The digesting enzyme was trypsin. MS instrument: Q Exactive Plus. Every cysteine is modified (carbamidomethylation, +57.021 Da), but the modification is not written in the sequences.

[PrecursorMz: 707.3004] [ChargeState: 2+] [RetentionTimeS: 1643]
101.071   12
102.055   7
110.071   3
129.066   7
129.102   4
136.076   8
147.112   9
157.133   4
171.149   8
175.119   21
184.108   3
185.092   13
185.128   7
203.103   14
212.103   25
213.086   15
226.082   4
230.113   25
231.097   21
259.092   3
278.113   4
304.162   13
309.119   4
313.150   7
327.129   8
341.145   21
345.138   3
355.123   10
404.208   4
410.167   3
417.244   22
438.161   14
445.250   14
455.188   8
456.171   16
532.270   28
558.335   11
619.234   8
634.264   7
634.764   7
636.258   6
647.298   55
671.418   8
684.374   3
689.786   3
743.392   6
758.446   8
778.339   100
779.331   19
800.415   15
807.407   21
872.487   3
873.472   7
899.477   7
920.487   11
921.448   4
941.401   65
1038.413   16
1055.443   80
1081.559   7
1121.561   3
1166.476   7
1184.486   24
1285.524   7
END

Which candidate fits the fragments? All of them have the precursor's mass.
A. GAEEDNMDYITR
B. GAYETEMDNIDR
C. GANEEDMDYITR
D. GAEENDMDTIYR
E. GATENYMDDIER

Chosen: E (GATENYMDDIER). Compare the matched b and y ions: 3 for A, 3 for B, 3 for C, 3 for D and 13 for E.

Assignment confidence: very strong
Ions assigned: 778.339 (y6), 1055.443 (y8), 941.401 (y7), 647.298 (y5), 532.270 (y4), 230.113 (b3), 212.103 (b3-H2O), 1184.486 (y9), 417.244 (y3), 341.145 (b4-H2O), 175.119 (y1), 231.097 (int. TE), 456.171 (b5-NH3), 1038.413 (y8-NH3), 213.086 (int. TE-H2O), 203.103 (int. TE-CO), 304.162 (y2), 101.071 (a2), 327.129 (int. TEN-H2O), 136.076 (Imm-Y), 455.188 (b5-H2O), 619.234 (b6-NH3), 129.066 (b2), 634.764 (y10-H2O²⁺ iso1), 1285.524 (y10), 1166.476 (y9-H2O), 634.264 (y10-H2O²⁺), 102.055 (Imm-E), 636.258 (b6), 278.113 (int. NY), 345.138 (int. TEN)
Apparently also in the isolation window: RHEVDAVLSNQNSIIAQAR (3+, m/z 707.71): 445.250 (y4), 558.335 (y5), 671.418 (y6), 758.446 (y7), 807.407 (b7), 872.487 (y8), 920.487 (b8), 1121.561 (b10)